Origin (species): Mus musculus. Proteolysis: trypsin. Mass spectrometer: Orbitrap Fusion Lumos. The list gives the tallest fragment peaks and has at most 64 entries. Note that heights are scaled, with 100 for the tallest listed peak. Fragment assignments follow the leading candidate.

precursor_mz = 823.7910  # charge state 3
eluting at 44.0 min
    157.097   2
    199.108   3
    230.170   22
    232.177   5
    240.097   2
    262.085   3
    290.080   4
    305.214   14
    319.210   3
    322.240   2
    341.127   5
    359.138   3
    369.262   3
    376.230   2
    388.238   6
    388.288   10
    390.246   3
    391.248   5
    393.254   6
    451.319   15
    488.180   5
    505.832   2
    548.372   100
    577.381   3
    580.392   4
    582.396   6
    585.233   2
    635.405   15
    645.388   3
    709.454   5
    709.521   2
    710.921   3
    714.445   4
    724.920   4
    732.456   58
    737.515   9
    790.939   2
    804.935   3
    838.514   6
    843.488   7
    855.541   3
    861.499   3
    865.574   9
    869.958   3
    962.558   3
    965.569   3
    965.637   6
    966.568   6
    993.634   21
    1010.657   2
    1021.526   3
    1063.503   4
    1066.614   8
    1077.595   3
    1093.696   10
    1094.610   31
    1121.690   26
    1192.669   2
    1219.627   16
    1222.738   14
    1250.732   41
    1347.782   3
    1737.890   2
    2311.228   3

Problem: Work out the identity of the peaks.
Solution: PT internal = 199.108, TC[+57.0215] internal = 262.085, C[+57.0215]E internal = 290.080, intact tag = 305.214, PTC[+57.0215]-H2O internal = 341.127, PTC[+57.0215] internal = 359.138, b1^2 = 369.262, y1 = 451.319, EPTC[+57.0215] internal = 488.180, y2 = 548.372, PTC[+57.0215]EP internal = 585.233, y3 = 635.405, a1 = 709.521, y4-H2O = 714.445, b7^2 = 724.920, y4 = 732.456, b1 = 737.515, b8^2 = 804.935, y5-H2O = 843.488, y5 = 861.499, b2 = 865.574, a3 = 965.637, b3 = 993.634, y6 = 1021.526, a4 = 1093.696, b4 = 1121.690, y8 = 1219.627, a5 = 1222.738, b5 = 1250.732, b6 = 1347.782

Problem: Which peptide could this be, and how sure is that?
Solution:
* [+304.2071]-K[+304.2071]QQQEPTC[+57.0215]EPSPK[+304.2071] (confident)

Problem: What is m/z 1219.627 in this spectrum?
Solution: m/z 1219.627 is assigned as y8, that is, the last 8 residues (PTCEPSPK), charge 1+.